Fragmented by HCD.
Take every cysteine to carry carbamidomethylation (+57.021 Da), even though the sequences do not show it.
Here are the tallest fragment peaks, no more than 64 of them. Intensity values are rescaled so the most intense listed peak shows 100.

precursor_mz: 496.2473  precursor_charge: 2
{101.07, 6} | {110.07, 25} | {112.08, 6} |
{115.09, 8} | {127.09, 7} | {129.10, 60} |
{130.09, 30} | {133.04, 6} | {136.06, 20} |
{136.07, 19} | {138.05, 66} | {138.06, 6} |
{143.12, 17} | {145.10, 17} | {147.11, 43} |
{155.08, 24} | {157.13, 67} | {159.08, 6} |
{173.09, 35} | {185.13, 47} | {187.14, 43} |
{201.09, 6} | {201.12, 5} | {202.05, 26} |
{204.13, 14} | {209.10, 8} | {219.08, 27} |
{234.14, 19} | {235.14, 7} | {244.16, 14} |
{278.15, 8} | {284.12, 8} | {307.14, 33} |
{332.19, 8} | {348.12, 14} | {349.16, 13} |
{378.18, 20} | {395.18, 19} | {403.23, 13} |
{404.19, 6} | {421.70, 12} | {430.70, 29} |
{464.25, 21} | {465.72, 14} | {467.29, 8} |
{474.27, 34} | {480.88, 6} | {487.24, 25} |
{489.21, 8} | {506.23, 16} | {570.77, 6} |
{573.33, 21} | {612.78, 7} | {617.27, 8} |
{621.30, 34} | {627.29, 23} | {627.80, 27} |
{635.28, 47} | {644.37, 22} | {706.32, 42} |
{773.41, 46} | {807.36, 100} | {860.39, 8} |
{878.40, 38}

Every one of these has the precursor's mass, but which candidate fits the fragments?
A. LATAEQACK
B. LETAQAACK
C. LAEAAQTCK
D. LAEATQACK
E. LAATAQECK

A, that is, LATAEQACK.

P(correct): 99%
Identified fragments: y1 +K 147.11 | y2 +C 307.14 | y3 +A 378.18 | y4 +Q 506.23 | y5 +E 635.28 | y6 +A 706.32 | y7 +T 807.36 | y7 2+ 404.19 | y8 +A 878.40 | b2 +LA 185.13 | y1-H2O 129.10 | y1-NH3 130.09 | y4-NH3 489.21 | y5-H2O 617.27 | y7-H2O 2+ 395.18 | y8-H2O 860.39 | y8-H2O 2+ 430.70 | a2 157.13 | prec-H2O 2+ 487.24 | internal AT-CO 145.10 | internal AT-H2O 155.08 | internal AT 173.09 | internal AE 201.09 | imm. Q 101.07 | imm. C(cam) 133.04